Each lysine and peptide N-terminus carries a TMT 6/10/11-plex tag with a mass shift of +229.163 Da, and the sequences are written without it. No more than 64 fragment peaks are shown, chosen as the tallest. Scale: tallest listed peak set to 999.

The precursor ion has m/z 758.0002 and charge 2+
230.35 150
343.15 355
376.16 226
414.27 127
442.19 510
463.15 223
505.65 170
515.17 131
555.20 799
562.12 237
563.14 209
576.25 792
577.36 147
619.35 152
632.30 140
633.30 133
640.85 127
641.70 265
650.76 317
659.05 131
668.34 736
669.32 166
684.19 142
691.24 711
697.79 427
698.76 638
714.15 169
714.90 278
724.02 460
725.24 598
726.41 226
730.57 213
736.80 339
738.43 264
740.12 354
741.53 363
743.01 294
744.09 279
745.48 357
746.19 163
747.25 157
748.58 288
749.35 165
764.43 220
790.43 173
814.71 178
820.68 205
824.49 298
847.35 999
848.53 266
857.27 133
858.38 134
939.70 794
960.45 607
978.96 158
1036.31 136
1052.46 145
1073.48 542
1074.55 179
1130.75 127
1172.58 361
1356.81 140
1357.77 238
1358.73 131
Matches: {"LVLLGVDLSK": 0.99}
Chemical formula: C65[13C]8H129N13[15N]2O18
Theoretical neutral mass: 1513.9849 Da
Error: +0.6 ppm
Matched intensity: 48%
Backbone bonds with an ion: 9 of 9
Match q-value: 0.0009
From protein: Transcription termination factor 3, mitochondrial (MTERF3, Q96E29)
Position in protein: 159-168
Neutral mass: 1513.986 Da
Order taken from the database: none
Matched peaks:
343.15: b1
376.16: y1
414.27: a2
442.19: b2
463.15: y2
555.20: b3
576.25: y3
577.36: y3+i
668.34: b4
669.32: b4+i
691.24: y4
725.24: b5
726.41: b5+i
790.43: y5
824.49: b6
847.35: y6
848.53: y6+i
960.45: y7
1052.46: b8
1073.48: y8
1074.55: y8+i
1172.58: y9

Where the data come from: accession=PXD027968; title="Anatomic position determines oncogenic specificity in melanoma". Species sampled: Homo sapiens. The study asks why CRKL amplification drives acral melanoma and identifies CRKL interaction partners by immunoprecipitation mass spectrometry. A melanoma cell line overexpressing V5-tagged CRKL was compared with one overexpressing untagged CRKL, with anti-V5 pull-downs in replicates combined into one TMT11-plex set. Conditions of this sample: strain: WM3918; material: melanoma cells; genotype: CRKL overexpression; extract: anti-V5 immunoprecipitation; multiplexed groups: V5-tagged CRKL bait (6 replicates) and untagged CRKL control (5 replicates). Proteins were cut into peptides with trypsin. For these measurements the instrument was Orbitrap Fusion Lumos and fragmentation was done by CID. Fragment m/z values are accurate only to about 0.5.